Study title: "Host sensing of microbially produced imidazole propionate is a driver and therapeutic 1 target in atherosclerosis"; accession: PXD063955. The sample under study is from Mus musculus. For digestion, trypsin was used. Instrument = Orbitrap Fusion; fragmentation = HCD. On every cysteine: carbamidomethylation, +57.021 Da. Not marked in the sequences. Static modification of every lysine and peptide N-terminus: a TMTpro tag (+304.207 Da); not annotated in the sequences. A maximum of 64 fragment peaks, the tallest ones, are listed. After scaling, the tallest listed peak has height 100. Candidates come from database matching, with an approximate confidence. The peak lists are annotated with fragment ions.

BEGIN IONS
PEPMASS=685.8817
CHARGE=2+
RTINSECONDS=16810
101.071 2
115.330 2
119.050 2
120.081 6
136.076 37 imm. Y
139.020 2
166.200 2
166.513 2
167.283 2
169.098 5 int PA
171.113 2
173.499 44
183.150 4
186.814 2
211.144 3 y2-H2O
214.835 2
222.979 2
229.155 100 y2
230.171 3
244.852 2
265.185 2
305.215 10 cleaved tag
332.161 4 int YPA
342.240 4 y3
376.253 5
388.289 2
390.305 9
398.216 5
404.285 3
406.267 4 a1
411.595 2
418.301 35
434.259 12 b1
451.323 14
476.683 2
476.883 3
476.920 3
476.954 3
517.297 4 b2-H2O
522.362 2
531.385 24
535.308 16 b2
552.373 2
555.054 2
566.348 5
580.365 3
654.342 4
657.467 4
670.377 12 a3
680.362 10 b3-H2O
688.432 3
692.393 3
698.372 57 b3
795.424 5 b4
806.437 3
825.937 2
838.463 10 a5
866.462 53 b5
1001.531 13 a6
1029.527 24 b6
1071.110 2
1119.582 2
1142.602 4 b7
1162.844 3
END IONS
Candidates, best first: {"ETYPAYLPL": "almost certain"}
Elemental formula: C60[13C]7H100N10[15N]2O18 | Mass error: +2.5 ppm | Bonds covered: 7 of 8 | Source protein: Tripeptidyl-peptidase 2 (Tpp2, Q64514) | Residues: 1060-1068 | Neutral mass: 1369.749 Da | Peptide ends: one end was not made by the enzyme